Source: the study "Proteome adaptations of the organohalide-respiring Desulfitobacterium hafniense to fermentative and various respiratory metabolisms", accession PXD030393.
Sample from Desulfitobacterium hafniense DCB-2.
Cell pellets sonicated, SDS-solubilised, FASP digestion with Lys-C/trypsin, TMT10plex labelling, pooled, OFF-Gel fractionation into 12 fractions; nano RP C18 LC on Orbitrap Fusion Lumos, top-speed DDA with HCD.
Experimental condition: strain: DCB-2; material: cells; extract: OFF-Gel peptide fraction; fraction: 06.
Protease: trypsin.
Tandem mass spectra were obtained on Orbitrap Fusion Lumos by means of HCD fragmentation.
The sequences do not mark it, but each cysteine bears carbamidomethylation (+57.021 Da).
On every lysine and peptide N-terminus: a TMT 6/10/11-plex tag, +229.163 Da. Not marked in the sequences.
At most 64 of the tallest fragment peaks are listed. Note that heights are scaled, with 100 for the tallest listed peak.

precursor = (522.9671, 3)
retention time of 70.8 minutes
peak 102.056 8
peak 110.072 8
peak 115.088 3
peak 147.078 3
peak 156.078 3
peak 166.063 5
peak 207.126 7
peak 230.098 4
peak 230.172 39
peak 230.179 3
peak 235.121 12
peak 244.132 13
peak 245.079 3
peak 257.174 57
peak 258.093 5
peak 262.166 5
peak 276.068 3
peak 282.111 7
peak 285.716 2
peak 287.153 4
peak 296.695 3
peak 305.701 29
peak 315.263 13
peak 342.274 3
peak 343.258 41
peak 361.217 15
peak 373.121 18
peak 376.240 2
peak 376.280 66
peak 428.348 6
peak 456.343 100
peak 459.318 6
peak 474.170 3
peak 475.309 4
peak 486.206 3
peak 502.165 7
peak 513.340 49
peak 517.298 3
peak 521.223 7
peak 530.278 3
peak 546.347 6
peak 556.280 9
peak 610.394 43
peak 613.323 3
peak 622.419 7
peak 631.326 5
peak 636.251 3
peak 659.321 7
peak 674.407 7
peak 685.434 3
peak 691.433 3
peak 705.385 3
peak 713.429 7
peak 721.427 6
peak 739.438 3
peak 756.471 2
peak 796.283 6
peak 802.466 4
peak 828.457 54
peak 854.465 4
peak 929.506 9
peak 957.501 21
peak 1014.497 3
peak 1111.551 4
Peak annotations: Imm-E = 102.056, Imm-H = 110.072, internal PH-CO = 207.126, internal PC-CO = 230.098, intact tag = 230.172, internal PH = 235.121, internal DE = 245.079, y2²⁺ = 257.174, internal PC = 258.093, internal CD = 276.068, y3²⁺ = 305.701, a1 = 315.263, b1 = 343.258, y4-H2O²⁺ = 361.217, internal PCD = 373.121, y1 = 376.280, a2 = 428.348, b2 = 456.343, internal LPCD = 486.206, internal PCDE = 502.165, y2 = 513.340, y7²⁺ = 556.280, y3 = 610.394, a4 = 685.434, b4 = 713.429, y4-H2O = 721.427, y4 = 739.438, b5 = 828.457, y5 = 854.465, a6 = 929.506, b6 = 957.501, y6 = 1014.497, y7 = 1111.551
Putative IDs:
* ILPCDEPHK (99%)
Modifications: only the fixed ones; Monoisotopic mass: 1565.8641 Da; Precursor error: +9.8 ppm; Explained intensity: 82%; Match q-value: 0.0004; From protein: Prevent-host-death family protein (Dhaf_2156, B8FS52); Residues: 37-45; Observed mass: 1565.879 Da; Order not shown by the fragments: none